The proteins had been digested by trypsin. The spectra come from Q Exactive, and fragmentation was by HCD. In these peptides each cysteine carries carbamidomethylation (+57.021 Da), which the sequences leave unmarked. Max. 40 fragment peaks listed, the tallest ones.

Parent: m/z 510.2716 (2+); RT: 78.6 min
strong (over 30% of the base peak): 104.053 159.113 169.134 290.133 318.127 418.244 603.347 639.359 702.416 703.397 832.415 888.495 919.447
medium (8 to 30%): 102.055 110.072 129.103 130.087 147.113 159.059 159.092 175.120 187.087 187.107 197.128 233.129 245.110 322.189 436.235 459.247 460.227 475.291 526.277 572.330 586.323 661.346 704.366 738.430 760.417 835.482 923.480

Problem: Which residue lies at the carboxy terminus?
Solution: K, lysine.

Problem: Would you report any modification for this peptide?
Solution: The answer is no.

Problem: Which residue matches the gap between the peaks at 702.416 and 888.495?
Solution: Difference 186.079, in line with tryptophan (W) (residue mass 186.079).

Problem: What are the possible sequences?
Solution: MWVQQSIK, 99%

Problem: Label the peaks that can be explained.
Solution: 104.053 = imm. M | 129.103 = y1-H2O | 130.087 = y1-NH3 | 147.113 = y1 | 159.092 = imm. W | 290.133 = a2 | 318.127 = b2 | 436.235 = y7-NH3²⁺ | 475.291 = y4 | 586.323 = y5-NH3 | 603.347 = y5 | 702.416 = y6 | 888.495 = y7

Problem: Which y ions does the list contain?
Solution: y1, y4, y5, y6 and y7.